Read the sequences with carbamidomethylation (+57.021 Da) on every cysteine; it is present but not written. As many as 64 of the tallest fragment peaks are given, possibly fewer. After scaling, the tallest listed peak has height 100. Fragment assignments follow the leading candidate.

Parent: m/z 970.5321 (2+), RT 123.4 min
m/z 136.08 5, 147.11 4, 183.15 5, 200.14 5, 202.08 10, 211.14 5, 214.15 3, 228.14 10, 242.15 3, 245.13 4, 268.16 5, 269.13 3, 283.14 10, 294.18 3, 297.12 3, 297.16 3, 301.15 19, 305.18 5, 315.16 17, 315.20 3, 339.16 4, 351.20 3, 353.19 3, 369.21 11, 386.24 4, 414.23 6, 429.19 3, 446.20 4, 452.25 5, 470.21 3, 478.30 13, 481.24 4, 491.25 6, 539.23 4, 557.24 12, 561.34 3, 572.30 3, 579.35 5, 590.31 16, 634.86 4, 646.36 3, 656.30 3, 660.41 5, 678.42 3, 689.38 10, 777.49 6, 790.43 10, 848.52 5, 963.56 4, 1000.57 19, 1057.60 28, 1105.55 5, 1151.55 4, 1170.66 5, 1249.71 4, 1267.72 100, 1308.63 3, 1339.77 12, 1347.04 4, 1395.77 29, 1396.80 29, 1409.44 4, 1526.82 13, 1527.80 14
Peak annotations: 147.11 = y1 +K, 305.18 = y3 +SA, 491.25 = y5 +AD, 590.31 = y6 +V, 689.38 = y7 +V, 790.43 = y8 +T, 1000.57 = y10 +PL, 1057.60 = y11 +G, 1170.66 = y12 +L, 1267.72 = y13 +P, 1395.77 = y15 +GA, 1526.82 = y16 +M, 301.15 = b3 +VSN, 414.23 = b4 +L, 200.14 = y2-H2O, 572.30 = y6-H2O, 1249.71 = y13-H2O, 283.14 = b3-H2O, 656.30 = b7-NH3, 386.24 = a4, 183.15 = internal PL-CO, 202.08 = internal SN, 211.14 = internal PL, 228.14 = internal NL, 245.13 = internal LM, 268.16 = internal PLG, 297.16 = internal SNL-H2O, 315.16 = internal SNL, 369.21 = internal GPLT, 446.20 = internal SNLM, 478.30 = internal PLGPL, 579.35 = internal PLGPLT
Assignment: VSNLMGAPLGPLTVVADSAK (0.99)
Mods: none
Molecular formula: C85H146N22O27S
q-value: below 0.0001
Source protein: Dolichyl-diphosphooligosaccharide--protein glycosyltransferase subunit 2 (MEDL_56107, A0A8S3UP20)
Protein positions: 288-307
Taxon: Mytilus edulis
Measured neutral mass: 1939.050 Da

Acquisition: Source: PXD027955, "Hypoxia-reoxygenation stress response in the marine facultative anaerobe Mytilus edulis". Species sampled: Mytilus edulis. Sample conditions: material: digestive gland mitochondria; extract: phosphoprotein enrichment; treatment: hypoxia-reoxygenation (10 min anoxia, 15 min reoxygenation). Digest: trypsin. Run on Q Exactive.